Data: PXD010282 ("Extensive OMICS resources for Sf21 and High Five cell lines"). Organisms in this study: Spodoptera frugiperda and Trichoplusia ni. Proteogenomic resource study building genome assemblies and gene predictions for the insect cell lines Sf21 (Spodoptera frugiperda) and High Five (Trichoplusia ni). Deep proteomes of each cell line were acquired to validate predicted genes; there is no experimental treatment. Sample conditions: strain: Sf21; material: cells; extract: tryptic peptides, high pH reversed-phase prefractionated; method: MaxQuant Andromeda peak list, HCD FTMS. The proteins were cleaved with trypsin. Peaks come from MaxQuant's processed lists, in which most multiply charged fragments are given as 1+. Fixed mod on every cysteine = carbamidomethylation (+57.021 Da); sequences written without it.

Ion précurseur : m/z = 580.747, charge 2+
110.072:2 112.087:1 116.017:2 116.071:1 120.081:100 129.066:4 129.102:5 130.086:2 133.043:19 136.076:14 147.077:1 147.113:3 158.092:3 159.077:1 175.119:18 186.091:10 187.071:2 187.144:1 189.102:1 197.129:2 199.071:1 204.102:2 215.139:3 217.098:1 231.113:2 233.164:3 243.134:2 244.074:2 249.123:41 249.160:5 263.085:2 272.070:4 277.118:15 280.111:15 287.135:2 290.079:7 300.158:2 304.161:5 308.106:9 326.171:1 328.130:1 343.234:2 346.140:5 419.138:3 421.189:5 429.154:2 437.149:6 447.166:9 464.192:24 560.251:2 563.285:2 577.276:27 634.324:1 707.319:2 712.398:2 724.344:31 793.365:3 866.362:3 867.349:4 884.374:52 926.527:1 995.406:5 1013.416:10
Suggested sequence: FECFICER (secure)
Modified residues: only the fixed ones
Monoisotopic mass: 1159.4791 Da
Explained intensity: 82%
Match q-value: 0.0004
Order taken from the database: none
Assignments:
175.119 → y1
304.161 → y2
464.192 → y3
577.276 → y4
724.344 → y5
884.374 → y6
1013.416 → y7
277.118 → b2
437.149 → b3
158.092 → y1-NH3
287.135 → y2-NH3
447.166 → y3-NH3
560.251 → y4-NH3
707.319 → y5-NH3
866.362 → y6-H2O
867.349 → y6-NH3
995.406 → y7-H2O
419.138 → b3-H2O
249.123 → a2
272.070 → internal EC-H2O
280.111 → internal CF-CO
290.079 → internal EC
308.106 → internal CF
421.189 → internal CFI
112.087 → imm(R-NH3)
120.081 → imm(F)
133.043 → imm(C(cam))